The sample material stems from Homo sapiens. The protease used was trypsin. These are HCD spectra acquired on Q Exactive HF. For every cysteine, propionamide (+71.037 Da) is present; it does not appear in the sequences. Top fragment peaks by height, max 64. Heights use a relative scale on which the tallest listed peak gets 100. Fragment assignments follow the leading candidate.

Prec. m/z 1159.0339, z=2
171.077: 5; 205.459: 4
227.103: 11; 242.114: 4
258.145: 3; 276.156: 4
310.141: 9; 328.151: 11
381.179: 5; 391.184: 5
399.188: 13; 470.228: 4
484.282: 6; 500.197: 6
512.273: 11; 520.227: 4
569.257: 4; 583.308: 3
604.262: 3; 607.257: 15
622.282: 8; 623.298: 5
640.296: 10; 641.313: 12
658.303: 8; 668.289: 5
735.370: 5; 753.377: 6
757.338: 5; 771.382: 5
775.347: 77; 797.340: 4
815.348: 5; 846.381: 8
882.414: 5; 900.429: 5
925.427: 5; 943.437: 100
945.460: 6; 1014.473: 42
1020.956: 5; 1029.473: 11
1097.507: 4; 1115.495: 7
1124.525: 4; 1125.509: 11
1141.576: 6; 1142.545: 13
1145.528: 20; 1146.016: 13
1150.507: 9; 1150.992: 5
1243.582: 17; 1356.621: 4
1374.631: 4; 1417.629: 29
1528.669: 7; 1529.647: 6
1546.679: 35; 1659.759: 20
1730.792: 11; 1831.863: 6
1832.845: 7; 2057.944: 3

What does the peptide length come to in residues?
The peptide is 22 residues long.

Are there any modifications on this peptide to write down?
No, nothing to report.

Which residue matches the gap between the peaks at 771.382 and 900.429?
The separation is 129.047, consistent with glutamate (E) at residue mass 129.043.

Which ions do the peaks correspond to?
mz,ion
171.077,b2-18
227.103,internal-PE
242.114,b3-18
258.145,y2-18
276.156,y2
310.141,internal-PET-18
328.151,internal-PET
391.184,y3
399.188,internal-TAPE
500.197,internal-PASED
512.273,internal-PETAI
520.227,y4
569.257,b6-18
607.257,y5
640.296,b7-18
641.313,internal-PETAIE
658.303,b7
753.377,b8-18
757.338,y7-18
771.382,b8
775.347,y7
846.381,y8
882.414,b9-18
900.429,b9
925.427,y9-18
943.437,y9
1014.473,y10
1020.956,y19-17^2
1029.473,y19^2
1115.495,y21^2
1124.525,y11-18
1125.509,y11-17
1142.545,y11
1150.507,parent-17^2
1243.582,y12
1356.621,b13-18
1374.631,b13
1417.629,y13
1528.669,y14-18
1529.647,y14-17
1546.679,y14
1659.759,y15
1730.792,y16
1831.863,y17
2057.944,y19

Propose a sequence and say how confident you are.
STAPETAIECTQAPAPASEDEK (very strong)

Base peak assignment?
The peak at m/z 943.437 is assigned to y9, which represents the last 9 residues (PAPASEDEK), charge 1+.

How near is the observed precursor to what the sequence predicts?
Expected m/z 1159.0286; deviation +4.5 ppm.